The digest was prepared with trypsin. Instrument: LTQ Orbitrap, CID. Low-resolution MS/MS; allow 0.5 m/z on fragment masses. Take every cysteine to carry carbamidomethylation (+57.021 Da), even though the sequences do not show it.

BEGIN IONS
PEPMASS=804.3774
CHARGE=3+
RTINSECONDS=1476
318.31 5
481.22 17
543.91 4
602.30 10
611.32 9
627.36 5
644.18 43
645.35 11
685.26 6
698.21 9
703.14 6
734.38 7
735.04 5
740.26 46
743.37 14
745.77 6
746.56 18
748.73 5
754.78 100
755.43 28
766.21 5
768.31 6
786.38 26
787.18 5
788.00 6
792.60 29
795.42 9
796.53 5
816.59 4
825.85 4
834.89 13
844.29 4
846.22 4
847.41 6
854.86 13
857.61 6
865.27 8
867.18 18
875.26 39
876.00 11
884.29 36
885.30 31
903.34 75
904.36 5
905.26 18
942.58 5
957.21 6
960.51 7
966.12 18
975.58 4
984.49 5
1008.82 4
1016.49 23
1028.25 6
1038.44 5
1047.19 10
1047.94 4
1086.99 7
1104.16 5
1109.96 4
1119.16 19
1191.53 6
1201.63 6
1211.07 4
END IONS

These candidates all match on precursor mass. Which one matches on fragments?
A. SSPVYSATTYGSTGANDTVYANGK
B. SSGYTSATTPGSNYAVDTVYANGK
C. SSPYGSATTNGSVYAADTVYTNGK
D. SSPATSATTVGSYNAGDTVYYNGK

SSPATSATTVGSYNAGDTVYYNGK, option D. For the b and y ions, the match counts are 5 for A, 7 for B, 4 for C and 18 for D.

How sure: very strong, 99%
Fragment assignments:
ion	m/z
y14^2	754.78
b10	903.34
y5	644.18
b19-H2O^2	875.26
b19^2	884.29
b9-H2O	786.38
y9	1016.49
y22^2	1119.16
y17^2	905.26
b20^2	966.12
y4	481.22
y6	743.37
y16^2	854.86
b18^2	834.89
y5 M+1	645.35
b7	602.30
b15^2	698.21
y15-H2O^2	795.42
b11	960.51
y11	1201.63
b8-H2O	685.26
b10 M+1	904.36
y19^2	984.49
b21-H2O^2	1038.44
b9-H2O M+1	787.18
b18-H2O^2	825.85